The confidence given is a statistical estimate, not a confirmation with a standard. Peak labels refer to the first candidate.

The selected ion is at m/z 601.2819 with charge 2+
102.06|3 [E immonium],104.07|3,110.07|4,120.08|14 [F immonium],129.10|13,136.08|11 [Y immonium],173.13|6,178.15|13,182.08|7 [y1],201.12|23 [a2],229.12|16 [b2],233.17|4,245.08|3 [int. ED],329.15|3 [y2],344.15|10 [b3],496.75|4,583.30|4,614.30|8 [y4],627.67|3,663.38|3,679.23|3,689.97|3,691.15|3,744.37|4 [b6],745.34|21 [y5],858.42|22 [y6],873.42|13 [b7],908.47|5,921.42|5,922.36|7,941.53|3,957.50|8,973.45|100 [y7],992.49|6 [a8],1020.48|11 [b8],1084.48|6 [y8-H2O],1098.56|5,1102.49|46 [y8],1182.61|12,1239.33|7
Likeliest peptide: VEDLMREFY (99%)
Precursor mass error: +0.6 ppm
Intensity explained: 74%
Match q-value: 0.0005
Observed mass: 1200.549 Da

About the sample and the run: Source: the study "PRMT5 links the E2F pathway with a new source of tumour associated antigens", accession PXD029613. The analysed material came from Homo sapiens. Immunopeptidomics of HLA class I peptides from HCT116 colon cancer cells treated with the PRMT5 inhibitor T1-44 or DMSO vehicle. The aim is to find retained-intron-derived peptides presented on MHC class I after PRMT5 inhibition. Conditions of this sample: strain: HCT116; material: colon cancer cells. Take into account that no protease digestion was applied to these peptides. MS used: Orbitrap Fusion Lumos.